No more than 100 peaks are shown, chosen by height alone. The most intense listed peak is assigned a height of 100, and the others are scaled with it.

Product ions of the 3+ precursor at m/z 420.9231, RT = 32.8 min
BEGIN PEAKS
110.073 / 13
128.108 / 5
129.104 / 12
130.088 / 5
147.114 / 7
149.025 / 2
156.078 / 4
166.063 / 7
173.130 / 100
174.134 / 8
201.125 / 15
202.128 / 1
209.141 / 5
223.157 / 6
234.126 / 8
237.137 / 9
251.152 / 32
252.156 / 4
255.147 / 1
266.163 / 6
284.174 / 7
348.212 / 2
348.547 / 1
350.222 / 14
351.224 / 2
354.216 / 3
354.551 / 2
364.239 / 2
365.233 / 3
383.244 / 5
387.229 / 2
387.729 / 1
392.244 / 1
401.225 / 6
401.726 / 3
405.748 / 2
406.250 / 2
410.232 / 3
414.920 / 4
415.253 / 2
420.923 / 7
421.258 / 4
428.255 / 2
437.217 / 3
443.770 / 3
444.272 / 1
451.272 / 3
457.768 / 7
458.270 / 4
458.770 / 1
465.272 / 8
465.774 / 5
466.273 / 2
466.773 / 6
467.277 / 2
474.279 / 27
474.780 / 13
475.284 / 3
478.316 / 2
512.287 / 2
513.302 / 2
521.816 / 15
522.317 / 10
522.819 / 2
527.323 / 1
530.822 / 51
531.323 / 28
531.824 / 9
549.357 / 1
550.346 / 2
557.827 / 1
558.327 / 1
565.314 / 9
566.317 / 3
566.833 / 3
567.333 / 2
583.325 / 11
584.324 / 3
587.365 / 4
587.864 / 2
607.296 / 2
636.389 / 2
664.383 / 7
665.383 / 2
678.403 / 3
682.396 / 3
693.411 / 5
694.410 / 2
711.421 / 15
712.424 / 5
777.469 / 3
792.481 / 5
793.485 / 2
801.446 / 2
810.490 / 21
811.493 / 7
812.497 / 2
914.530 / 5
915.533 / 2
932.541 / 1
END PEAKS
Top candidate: SILHVKAEVHK - 0.99
Cleavages seen: 10 of 10
Protein: G-protein coupled receptor 161 (GPR161, Q8N6U8)
Location: 447-457
Organism: Homo sapiens
Fragment assignments:
| m/z | ion |
|---|---|
| 110.07 | immonium H |
| 129.10 | y1-H2O |
| 130.09 | y1-NH3 |
| 147.11 | y1 |
| 173.13 | a2 |
| 174.13 | a2 iso1 |
| 201.13 | b2 |
| 202.13 | b2 iso1 |
| 209.14 | int HV-CO |
| 223.16 | int LH-CO |
| 237.14 | int HV |
| 251.15 | int LH |
| 252.16 | int LH iso1 |
| 266.16 | y2-H2O |
| 284.17 | y2 |
| 350.22 | int LHV |
| 351.22 | int LHV iso1 |
| 354.22 | y9^3 |
| 354.55 | y9^3 iso1 |
| 364.24 | int ILH |
| 365.23 | y3-H2O |
| 383.24 | y3 |
| 405.75 | y7^2 |
| 406.25 | y7^2 iso1 |
| 414.92 | prec-H2O^3 |
| 415.25 | prec-H2O^3 iso1 |
| 420.92 | prec^3 |
| 421.26 | prec^3 iso1 |
| 428.26 | int VKAE |
| 437.22 | int AEVH |
| 451.27 | b4 |
| 465.27 | y8-H2O^2 |
| 465.77 | y8-H2O^2 iso1 |
| 466.27 | y8-H2O^2 iso2 |
| 474.28 | y8^2 |
| 474.78 | y8^2 iso1 |
| 475.28 | y8^2 iso2 |
| 478.32 | int LHVK |
| 512.29 | y4 |
| 521.82 | y9-H2O^2 |
| 522.32 | y9-H2O^2 iso1 |
| 522.82 | y9-H2O^2 iso2 |
| 530.82 | y9^2 |
| 531.32 | y9^2 iso1 |
| 531.82 | y9^2 iso2 |
| 557.83 | b10^2 |
| 558.33 | b10^2 iso1 |
| 565.31 | y5-H2O |
| 566.32 | y5-H2O iso1 |
| 583.33 | y5 |
| 584.32 | y5 iso1 |
| 587.37 | y10^2 |
| 587.86 | y10^2 iso1 |
| 693.41 | y6-H2O |
| 694.41 | y6-H2O iso1 |
| 711.42 | y6 |
| 712.42 | y6 iso1 |
| 792.48 | y7-H2O |
| 793.49 | y7-H2O iso1 |
| 810.49 | y7 |
| 811.49 | y7 iso1 |
| 812.50 | y7 iso2 |

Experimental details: The material is from Homo sapiens. Fragmentation = HCD.